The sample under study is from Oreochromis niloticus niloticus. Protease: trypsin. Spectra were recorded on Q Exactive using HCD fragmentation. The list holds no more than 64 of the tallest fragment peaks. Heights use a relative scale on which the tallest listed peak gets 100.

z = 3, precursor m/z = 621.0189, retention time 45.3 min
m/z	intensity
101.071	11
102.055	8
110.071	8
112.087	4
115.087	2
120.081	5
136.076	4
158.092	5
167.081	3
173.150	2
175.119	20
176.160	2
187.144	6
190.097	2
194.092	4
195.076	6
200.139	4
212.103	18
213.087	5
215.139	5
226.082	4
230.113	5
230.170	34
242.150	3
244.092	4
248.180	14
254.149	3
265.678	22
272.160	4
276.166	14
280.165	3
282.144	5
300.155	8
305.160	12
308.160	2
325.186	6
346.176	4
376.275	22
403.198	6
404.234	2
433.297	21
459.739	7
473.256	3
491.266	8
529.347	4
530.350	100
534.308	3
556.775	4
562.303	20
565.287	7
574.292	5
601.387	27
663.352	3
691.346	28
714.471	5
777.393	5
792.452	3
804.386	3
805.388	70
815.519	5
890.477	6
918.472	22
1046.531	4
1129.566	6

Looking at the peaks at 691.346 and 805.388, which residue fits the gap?
Delta = 114.042; match: asparagine (N) (residue mass 114.043).

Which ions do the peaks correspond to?
376.275 (y1 +K(+229.16)), 433.297 (y2 +G), 530.350 (y3 +P), 265.678 (y3++), 601.387 (y4 +A), 714.471 (y5 +L), 815.519 (y6 +T), 404.234 (b2 +(+229.16)-SS), 491.266 (b3 +S), 562.303 (b4 +A), 691.346 (b5 +E), 805.388 (b6 +N), 918.472 (b7 +I), 1046.531 (b8 +Q), 473.256 (b3-H2O), 1129.566 (b9-H2O), 534.308 (a4), 663.352 (a5), 777.393 (a6), 890.477 (a7), 187.144 (int(TL-CO)), 212.103 (int(QT-H2O)), 215.139 (int(TL)), 226.082 (int(EN-H2O)), 230.113 (int(QT)), 242.150 (int(IQ)), 244.092 (int(EN)), 101.071 (immonium Q), 102.055 (immonium E), 230.170 (tag ion)

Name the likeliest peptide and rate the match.
#1 (+229.16)-SSSAENIQTLAPGK(+229.16), 0.99

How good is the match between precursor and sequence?
Theoretical m/z 621.0192; mass error -0.5 ppm.

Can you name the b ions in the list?
b2, b3, b4, b5, b6, b7 and b8.